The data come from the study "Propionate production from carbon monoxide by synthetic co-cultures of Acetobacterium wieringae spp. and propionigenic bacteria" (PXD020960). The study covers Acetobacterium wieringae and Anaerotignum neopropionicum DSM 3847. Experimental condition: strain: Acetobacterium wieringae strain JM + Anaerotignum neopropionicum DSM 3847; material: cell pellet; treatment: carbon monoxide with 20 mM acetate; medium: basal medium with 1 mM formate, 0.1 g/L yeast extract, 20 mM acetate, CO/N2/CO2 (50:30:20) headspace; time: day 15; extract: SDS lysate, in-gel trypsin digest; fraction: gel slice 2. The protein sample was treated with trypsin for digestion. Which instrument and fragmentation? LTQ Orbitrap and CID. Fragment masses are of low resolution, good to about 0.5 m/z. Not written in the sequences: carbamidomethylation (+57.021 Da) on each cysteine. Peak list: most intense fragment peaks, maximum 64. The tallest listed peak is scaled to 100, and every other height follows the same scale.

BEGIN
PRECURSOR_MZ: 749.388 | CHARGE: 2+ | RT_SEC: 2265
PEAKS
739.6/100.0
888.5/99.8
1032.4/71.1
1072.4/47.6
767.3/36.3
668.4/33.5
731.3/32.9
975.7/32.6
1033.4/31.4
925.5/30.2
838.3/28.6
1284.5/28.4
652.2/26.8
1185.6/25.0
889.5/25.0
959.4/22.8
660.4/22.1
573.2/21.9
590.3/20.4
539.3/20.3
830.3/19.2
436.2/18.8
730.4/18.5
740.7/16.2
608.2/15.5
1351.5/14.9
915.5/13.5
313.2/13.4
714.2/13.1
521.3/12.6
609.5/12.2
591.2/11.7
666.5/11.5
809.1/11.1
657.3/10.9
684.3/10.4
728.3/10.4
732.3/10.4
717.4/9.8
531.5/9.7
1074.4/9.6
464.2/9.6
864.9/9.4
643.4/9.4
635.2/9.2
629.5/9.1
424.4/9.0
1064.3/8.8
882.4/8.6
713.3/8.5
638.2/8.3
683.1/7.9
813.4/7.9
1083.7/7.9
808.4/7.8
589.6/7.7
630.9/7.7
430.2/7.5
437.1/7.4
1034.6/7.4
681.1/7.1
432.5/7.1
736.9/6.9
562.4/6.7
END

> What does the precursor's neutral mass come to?
Computed: 1496.761 Da. Method: (m/z − 1.00728) × 2.

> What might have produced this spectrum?
NVVLFSAVEDNYK
Confidence in the match: 99%

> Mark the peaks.
313.2 -> b(3)+; 539.3 -> y(4)+; 573.2 -> b(5)+; 660.4 -> b(6)+; 668.4 -> y(5)+; 713.3 -> b(7)-H2O+; 714.2 -> b(7)-NH3+; 731.3 -> b(7)+; 732.3 -> b(7)+ isotope; 767.3 -> y(6)+; 813.4 -> b(8)-NH3+; 830.3 -> b(8)+; 838.3 -> y(7)+; 925.5 -> y(8)+; 959.4 -> b(9)+; 1072.4 -> y(9)+; 1074.4 -> b(10)+; 1185.6 -> y(10)+; 1284.5 -> y(11)+; 1351.5 -> b(12)+

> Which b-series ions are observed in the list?
b3, b5, b6, b7, b8, b9, b10 and b12.